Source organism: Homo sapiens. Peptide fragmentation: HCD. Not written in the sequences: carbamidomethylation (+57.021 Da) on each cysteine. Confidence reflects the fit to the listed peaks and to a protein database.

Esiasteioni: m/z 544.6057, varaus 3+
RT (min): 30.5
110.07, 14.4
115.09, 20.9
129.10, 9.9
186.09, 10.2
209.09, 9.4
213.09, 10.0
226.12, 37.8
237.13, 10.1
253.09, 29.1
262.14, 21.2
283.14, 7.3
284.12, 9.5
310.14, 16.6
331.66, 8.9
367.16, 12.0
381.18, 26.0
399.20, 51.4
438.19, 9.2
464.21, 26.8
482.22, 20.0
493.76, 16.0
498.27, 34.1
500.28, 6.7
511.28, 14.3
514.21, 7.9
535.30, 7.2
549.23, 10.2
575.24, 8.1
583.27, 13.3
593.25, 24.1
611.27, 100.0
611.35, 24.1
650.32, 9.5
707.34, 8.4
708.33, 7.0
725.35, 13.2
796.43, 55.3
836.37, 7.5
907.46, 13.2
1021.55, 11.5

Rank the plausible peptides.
{"PPDATEPQGQLVHDK": "high, 99%"}

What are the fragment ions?
immonium H (110.07), y1-H2O (129.10), int. QG (186.09), int. PD (213.09), int. PQ (226.12), int. VH (237.13), int. HD (253.09), y2 (262.14), int. PQG (283.14), int. PDA (284.12), b3 (310.14), b4 (381.18), y3 (399.20), b5-H2O (464.21), b5 (482.22), y4 (498.27), y9^2+ (511.28), int. PDATE (514.21), a6 (583.27), b6-H2O (593.25), b6 (611.27), y5 (611.35), b7 (708.33), y7 (796.43), b8 (836.37), y8-NH3 (907.46), y9 (1021.55)

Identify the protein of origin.
Carbonyl reductase [NADPH] 3 (CBR3, O75828), residues 258 to 272.

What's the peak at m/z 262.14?
The peak at m/z 262.14 belongs to y2, i.e. the last 2 residues (DK), charge 1+.

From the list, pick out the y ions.
y2, y3, y4, y5, y7 and y9.